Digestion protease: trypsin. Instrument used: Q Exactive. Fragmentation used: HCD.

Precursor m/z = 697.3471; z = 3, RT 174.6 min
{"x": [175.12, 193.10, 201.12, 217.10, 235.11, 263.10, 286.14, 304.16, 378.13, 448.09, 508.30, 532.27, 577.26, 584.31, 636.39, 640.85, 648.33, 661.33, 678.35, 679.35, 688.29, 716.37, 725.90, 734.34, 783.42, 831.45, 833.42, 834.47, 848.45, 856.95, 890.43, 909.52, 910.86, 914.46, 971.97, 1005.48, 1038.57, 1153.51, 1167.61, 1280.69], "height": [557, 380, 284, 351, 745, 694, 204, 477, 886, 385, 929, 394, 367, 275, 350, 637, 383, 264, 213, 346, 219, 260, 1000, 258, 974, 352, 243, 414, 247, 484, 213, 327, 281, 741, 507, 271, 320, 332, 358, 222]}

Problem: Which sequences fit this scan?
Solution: FDDFDGLLEESSVKPVHR
Certainty: 90%
Competing matches: none

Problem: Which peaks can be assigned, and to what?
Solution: [(175.12, "y1"), (508.30, "y4"), (636.39, "y5"), (909.52, "y8"), (1038.57, "y9"), (1167.61, "y10"), (584.31, "y10^2+"), (1280.69, "y11"), (640.85, "y11^2+"), (725.90, "y13^2+"), (783.42, "y14^2+"), (856.95, "y15^2+"), (914.46, "y16^2+"), (971.97, "y17^2+"), (263.10, "b2"), (378.13, "b3"), (235.11, "a2"), (286.14, "internal DGL")]

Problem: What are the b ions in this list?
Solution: b2 and b3.